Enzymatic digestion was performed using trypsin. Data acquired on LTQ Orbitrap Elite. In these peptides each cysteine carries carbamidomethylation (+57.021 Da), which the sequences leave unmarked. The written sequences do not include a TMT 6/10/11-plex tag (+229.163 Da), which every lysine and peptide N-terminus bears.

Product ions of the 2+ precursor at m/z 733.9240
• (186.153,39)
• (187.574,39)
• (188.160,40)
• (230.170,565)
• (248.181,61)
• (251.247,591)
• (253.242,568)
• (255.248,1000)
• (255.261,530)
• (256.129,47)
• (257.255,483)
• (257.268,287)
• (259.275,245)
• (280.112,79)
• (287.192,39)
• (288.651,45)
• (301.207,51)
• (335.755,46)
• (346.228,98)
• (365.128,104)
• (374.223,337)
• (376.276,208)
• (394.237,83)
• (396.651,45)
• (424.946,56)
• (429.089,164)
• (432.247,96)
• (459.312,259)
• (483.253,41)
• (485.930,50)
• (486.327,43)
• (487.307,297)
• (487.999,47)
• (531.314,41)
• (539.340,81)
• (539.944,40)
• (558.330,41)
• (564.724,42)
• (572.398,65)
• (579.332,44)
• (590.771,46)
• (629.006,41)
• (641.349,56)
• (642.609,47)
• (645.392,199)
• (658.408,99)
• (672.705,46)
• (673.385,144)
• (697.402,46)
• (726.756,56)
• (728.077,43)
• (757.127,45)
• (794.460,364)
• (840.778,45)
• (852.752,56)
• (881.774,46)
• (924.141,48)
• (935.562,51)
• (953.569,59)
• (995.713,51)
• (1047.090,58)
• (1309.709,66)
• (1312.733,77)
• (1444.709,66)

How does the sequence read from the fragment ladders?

The precursor appears at m/z 733.9240 with charge 2+; its neutral mass is 1465.833 Da.

y ladder from the C-terminus, baseline water + proton = 19.018:
y1 376.276: +357.258 = K(+229.16)
y2 539.340: +163.064 = Y
y4 697.402: +158.062 = a gap that could be A + S, or G + T
y5 794.460: +97.058 = P
Last y ion to whole peptide (MH+): 672.38 = a gap, not read here

b ladder as read from the N-terminus, with a proton (1.007) as the base:
b1 287.192: +286.185 = G with the terminal +229.16
b2 374.223: +87.031 = S
b3 487.307: +113.084 = L/I
b4 673.385: +186.078 = W

That gives GSLWP{158.062}YK; these steps do not settle the rest. Any L could be I.

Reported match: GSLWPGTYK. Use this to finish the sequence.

- GT: calculated 158.069, observed 158.062
Its calculated mass is 1465.833 Da, and the precursor gives 1465.833.

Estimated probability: 99%
Peak identities: 230.170 (cleaved tag); 794.460 (y5); 374.223 (b2); 487.307 (b3); 459.312 (a3); 376.276 (y1); 645.392 (a4); 673.385 (b4); 346.228 (a2); 539.340 (y2); 256.129 (internal PGT); 697.402 (y4); 287.192 (b1)